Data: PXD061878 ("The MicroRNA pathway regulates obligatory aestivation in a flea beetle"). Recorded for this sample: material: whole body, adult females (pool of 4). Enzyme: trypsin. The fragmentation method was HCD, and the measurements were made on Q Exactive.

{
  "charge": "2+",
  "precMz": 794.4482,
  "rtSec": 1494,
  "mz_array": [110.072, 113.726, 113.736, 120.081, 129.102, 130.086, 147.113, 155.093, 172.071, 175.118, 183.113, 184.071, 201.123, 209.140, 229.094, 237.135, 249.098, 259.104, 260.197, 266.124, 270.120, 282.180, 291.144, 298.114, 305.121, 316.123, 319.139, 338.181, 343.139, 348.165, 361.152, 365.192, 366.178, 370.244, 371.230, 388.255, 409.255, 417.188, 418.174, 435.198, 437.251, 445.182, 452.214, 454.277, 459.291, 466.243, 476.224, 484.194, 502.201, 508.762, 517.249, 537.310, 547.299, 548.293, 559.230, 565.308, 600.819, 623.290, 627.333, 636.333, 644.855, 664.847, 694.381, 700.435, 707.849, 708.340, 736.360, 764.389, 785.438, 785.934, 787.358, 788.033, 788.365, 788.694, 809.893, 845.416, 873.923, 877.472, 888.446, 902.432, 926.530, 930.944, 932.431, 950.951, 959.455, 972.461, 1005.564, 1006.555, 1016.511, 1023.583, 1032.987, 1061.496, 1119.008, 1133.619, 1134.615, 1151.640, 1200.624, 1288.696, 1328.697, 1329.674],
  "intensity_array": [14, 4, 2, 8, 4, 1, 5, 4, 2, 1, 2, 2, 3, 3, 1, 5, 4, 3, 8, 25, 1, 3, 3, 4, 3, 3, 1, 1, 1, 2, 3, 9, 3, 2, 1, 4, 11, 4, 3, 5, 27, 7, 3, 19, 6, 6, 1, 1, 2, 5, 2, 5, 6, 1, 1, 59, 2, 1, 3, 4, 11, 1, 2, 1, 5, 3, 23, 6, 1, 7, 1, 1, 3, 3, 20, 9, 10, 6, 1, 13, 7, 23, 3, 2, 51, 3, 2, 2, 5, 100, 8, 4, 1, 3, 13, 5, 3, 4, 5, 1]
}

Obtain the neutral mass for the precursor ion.
M = (m/z − 1.00728) × 2 = 1586.882 Da.

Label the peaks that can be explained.
y1 at 147.113; y2 at 260.197; y3 at 388.255; y4 at 459.291; y6 at 700.435; y8 at 926.530; y9 at 1023.583; y10 at 1151.640; y11 at 1288.696; y11²⁺ at 644.855; y12²⁺ at 694.381; b2 at 201.123; b4 at 437.251; b5 at 565.308; b8 at 888.446; b9 at 1016.511; b9²⁺ at 508.762; b11 at 1200.624; b11²⁺ at 600.819; b12 at 1328.697; b12²⁺ at 664.847; y1-H2O at 129.102; y1-NH3 at 130.086; y3-H2O at 370.244; y3-NH3 at 371.230; y9-H2O at 1005.564; y9-NH3 at 1006.555; y10-H2O at 1133.619; y10-NH3 at 1134.615; y11-NH3²⁺ at 636.333; b2-H2O at 183.113; b3-H2O at 282.180; b5-H2O at 547.299; a4 at 409.255; a5 at 537.310; prec-H2O²⁺ at 785.438; prec-NH3²⁺ at 785.934; int VH-CO at 209.140; int VH at 237.135; int HQ at 266.124; int TVH at 338.181; int VHQ at 365.192; int QPPE at 452.214; int TVHQ at 466.243; H immonium at 110.072

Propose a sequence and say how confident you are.
1) VTVHQPPEQIAQIK	0.99

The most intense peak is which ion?
The peak at m/z 1023.583 is the ion y9, which here means the last 9 residues (PPEQIAQIK), charge 1+.

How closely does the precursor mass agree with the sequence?
Calculated m/z 794.4463 implies an error of +2.4 ppm.